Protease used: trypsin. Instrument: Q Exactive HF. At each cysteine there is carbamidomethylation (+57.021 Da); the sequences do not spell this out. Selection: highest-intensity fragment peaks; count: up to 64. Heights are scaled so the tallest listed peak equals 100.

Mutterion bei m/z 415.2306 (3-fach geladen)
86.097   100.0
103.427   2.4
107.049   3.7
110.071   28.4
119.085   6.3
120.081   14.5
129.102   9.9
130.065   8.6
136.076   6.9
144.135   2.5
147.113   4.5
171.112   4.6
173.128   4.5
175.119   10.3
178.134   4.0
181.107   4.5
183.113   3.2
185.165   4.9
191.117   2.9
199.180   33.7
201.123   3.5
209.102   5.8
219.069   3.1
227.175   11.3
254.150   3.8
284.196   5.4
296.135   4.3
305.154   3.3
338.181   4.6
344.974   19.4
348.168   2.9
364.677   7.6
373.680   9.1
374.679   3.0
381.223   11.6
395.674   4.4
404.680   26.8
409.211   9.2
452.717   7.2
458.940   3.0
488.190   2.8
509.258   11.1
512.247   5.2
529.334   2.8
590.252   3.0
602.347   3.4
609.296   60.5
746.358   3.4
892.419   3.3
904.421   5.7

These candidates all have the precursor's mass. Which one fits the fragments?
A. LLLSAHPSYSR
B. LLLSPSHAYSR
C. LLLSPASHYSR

Choice A, LLLSAHPSYSR.

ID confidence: secure, 99%
Peak labels:
- 86.097: imm L/I
- 110.071: imm H
- 136.076: imm Y
- 173.128: int. LS-CO
- 175.119: y1+
- 181.107: int. AH-CO
- 183.113: int. LS-H2O
- 199.180: a2+
- 201.123: int. LS
- 209.102: int. AH
- 227.175: b2+
- 296.135: int. SAH
- 305.154: y5++
- 364.677: y6-H2O++
- 373.680: y6++
- 452.717: y8++
- 509.258: y9++
- 512.247: y4+
- 609.296: y5+
- 746.358: y6+
- 904.421: y8+